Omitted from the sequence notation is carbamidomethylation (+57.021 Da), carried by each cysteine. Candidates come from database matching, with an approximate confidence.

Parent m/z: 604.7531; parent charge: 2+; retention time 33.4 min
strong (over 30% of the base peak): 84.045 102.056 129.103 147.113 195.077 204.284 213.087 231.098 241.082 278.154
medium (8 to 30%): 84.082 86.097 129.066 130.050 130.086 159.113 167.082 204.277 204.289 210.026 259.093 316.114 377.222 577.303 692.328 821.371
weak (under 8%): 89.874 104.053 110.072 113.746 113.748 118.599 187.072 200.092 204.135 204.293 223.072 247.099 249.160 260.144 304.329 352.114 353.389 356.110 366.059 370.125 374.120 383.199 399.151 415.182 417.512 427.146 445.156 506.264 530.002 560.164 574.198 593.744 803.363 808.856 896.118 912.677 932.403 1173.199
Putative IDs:
  EEEEDAEVMK (prob. 99%)
Modifications: none
Formula: C48H77N11O23S
Error: +0.2 ppm
Intensity explained: 66%
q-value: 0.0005
Cleavage: one end was not made by the enzyme
Matched peaks: y1 at 147.113 | y2 at 278.154 | y3 at 377.222 | y4 at 506.264 | y5 at 577.303 | y6 at 692.328 | y7 at 821.371 | b2 at 259.093 | y1-H2O at 129.103 | y1-NH3 at 130.086 | y2-H2O at 260.144 | y7-H2O at 803.363 | y8-H2O at 932.403 | b2-H2O at 241.082 | b3-H2O at 370.125 | a1 at 102.056 | a2 at 231.098 | internal DA at 187.072 | internal EDA at 316.114 | internal EED-H2O at 356.110 | internal EED at 374.120 | internal DAEV at 415.182 | internal EEDA at 445.156 | imm. E-H2O at 84.045 | imm. K-NH3 at 84.082 | imm. M at 104.053

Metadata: Enzyme: trypsin. Spectra were acquired on Q Exactive.